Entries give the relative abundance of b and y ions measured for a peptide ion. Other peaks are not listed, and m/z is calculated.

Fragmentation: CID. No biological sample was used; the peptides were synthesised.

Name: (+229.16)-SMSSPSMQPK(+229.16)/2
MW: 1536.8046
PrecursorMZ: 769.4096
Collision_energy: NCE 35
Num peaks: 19
317.2022 100 b1
376.2757 150 y1
448.2427 130 b2
473.3285 999 y2
535.2748 220 b3
601.3871 90 y3
611.3121 10 y9²⁺
622.3068 430 b4
719.3596 30 b5
732.4276 110 y4
806.3915 120 b6
819.4596 50 y5
916.5123 559 y6
937.4321 210 b7
1003.5444 170 y7
1065.4906 729 b8
1090.5764 180 y8
1162.5435 20 b9
1221.6169 90 y9

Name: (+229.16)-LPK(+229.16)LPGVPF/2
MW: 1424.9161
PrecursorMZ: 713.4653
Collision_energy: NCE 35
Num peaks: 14
263.1390 80 y2
343.2543 130 b1
455.8281 80 b4²⁺
516.2817 40 y5
532.8652 200 b6²⁺
542.3419 20 y8²⁺
582.3995 999 b7²⁺
629.3657 30 y6
630.9258 230 b8²⁺
797.5649 20 b3
910.6490 110 b4
1064.7233 10 b6
1083.6764 170 y8
1163.7916 120 b7

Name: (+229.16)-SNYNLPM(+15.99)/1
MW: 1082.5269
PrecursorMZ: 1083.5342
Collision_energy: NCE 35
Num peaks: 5
431.2452 10 b2
594.3085 50 b3
708.3514 280 b4
821.4355 999 b5
918.4882 40 b6

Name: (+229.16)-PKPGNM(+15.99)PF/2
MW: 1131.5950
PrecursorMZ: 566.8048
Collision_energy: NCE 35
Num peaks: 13
263.1390 170 y2
403.6969 100 y7²⁺
410.1744 30 y3
435.7389 200 b6²⁺
455.3179 609 b2
484.2653 70 b7²⁺
524.2173 20 y4
552.3707 30 b3
609.3922 10 b4
678.2916 999 y6
723.4351 50 b5
806.3865 70 y7
870.4705 190 b6

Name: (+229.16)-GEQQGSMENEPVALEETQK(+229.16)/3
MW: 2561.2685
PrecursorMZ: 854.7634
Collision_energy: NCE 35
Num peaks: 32
376.2757 723 y1
416.2343 34 b2
488.7793 69 y6²⁺
504.3343 482 y2
524.2978 69 y7²⁺
544.2928 138 b3
573.8320 34 y8²⁺
605.3820 517 y3
622.3584 620 y9²⁺
672.3514 172 b4
686.8797 69 y10²⁺
729.3729 103 b5
734.4246 482 y4
743.9012 69 y11²⁺
808.4225 103 y12²⁺
816.4049 241 b6
863.4672 482 y5
873.9427 34 y13²⁺
945.9694 69 y15²⁺
947.4454 241 b7
976.5513 344 y6
1009.9987 34 y16²⁺
1047.5884 241 y7
1074.0281 138 y17²⁺
1076.4880 310 b8
1146.6567 34 y8
1190.5309 138 b9
1243.7096 276 y9
1319.5735 999 b10
1515.6947 241 b12
1586.7318 138 b13
1699.8159 69 b14

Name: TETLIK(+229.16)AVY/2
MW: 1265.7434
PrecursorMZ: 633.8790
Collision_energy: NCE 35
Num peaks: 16
231.0975 10 b2
281.1496 20 y2
352.1867 20 y3
445.2293 10 b4
458.2893 150 b6²⁺
468.3100 20 y6²⁺
493.8078 140 b7²⁺
518.8339 30 y7²⁺
543.3420 999 b8²⁺
558.3134 30 b5
583.3552 140 y8²⁺
709.4446 50 y4
822.5287 30 y5
915.5712 60 b6
986.6083 50 b7
1036.6604 20 y7

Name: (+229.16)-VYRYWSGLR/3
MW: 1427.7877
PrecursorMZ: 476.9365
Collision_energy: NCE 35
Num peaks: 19
175.1190 170 y1
288.2030 10 y2
309.6715 30 y5²⁺
324.7052 370 b3²⁺
329.2386 100 b1
345.2245 130 y3
391.2032 10 y6²⁺
406.2368 30 b4²⁺
432.2565 440 y4
469.2538 30 y7²⁺
492.3019 90 b2
499.2765 50 b5²⁺
542.7925 90 b6²⁺
550.7855 100 y8²⁺
571.3032 689 b7²⁺
618.3358 230 y5
627.8453 999 b8²⁺
781.3992 180 y6
1141.5992 20 b7

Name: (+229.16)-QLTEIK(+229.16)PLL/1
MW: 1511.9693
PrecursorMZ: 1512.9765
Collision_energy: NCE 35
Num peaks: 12
471.3128 20 b2
572.3605 10 b3
699.4966 70 y4
701.4031 110 b4
812.5807 30 y5
814.4872 130 b5
941.6233 20 y6
1042.6710 30 y7
1155.7550 40 y8
1171.7451 999 b6
1268.7979 20 b7
1381.8820 140 b8

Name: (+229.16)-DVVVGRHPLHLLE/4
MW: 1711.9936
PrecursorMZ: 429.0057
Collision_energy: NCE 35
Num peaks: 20
148.0604 80 y1
261.1445 20 y2
331.5328 20 b7³⁺
345.1971 30 b1
361.2158 70 y6²⁺
363.8837 20 b8³⁺
390.8962 30 y10³⁺
401.5784 10 b9³⁺
444.2656 80 b2
447.2647 280 b10³⁺
456.9419 30 y12³⁺
484.9594 879 b11³⁺
496.7956 140 b7²⁺
522.6541 999 b12³⁺
536.3065 60 y9²⁺
543.3340 30 b3
585.8408 160 y10²⁺
601.8640 40 b9²⁺
670.3934 40 b10²⁺
726.9355 20 b11²⁺

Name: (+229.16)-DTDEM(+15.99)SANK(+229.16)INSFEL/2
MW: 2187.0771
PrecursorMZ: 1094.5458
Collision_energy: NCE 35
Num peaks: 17
345.1971 182 b1
561.2718 999 b3
690.3144 272 b4
733.8635 272 b9²⁺
790.4055 272 b10²⁺
837.3498 91 b5
847.4270 363 b11²⁺
890.9430 182 b12²⁺
924.3818 182 b6
964.4772 454 b13²⁺
1028.9985 818 b14²⁺
1079.6299 91 y7
1193.6727 182 y8
1264.7098 91 y9
1351.7419 182 y10
1627.8199 272 y12
1843.8945 91 y14

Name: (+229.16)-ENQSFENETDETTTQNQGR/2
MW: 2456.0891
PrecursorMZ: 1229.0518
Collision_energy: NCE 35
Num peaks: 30
359.2128 40 b1
360.1990 10 y3
473.2557 50 b2
474.2419 40 y4
601.3143 130 b3
602.3005 70 y5
688.3463 150 b4
703.3482 100 y6
804.3959 90 y7
835.4147 100 b5
905.4435 300 y8
964.4573 330 b6
1034.4861 999 y9
1078.5002 180 b7
1149.5131 140 y10
1207.5428 430 b8
1250.5608 250 y11
1308.5906 70 b9
1379.6034 100 y12
1423.6174 709 b10
1493.6462 270 y13
1552.6600 160 b11
1622.6888 110 y14
1653.7078 70 b12
1754.7555 40 b13
1769.7573 80 y15
1855.8031 30 b14
1856.7893 100 y16
1983.8617 30 b15
1984.8479 30 y17

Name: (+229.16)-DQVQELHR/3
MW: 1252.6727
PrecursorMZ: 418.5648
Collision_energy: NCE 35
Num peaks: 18
156.5926 67 y2²⁺
175.1190 333 y1
213.1346 80 y3²⁺
277.6559 40 y4²⁺
312.1779 320 y2
341.6852 160 y5²⁺
345.1971 133 b1
391.2194 186 y6²⁺
425.2619 306 y3
455.2487 93 y7²⁺
473.2557 999 b2
540.2878 240 b7²⁺
554.3045 826 y4
572.3242 719 b3
682.3631 333 y5
700.3827 93 b4
829.4253 67 b5
942.5094 40 b6

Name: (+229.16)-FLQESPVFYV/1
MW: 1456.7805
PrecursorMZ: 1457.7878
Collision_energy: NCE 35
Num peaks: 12
490.3227 100 b2
618.3813 190 b3
624.3392 30 y5
711.3712 10 y6
747.4238 500 b4
834.4559 799 b5
931.5087 60 b6
968.4724 10 y8
1030.5770 559 b7
1081.5564 20 y9
1177.6455 999 b8
1340.7089 979 b9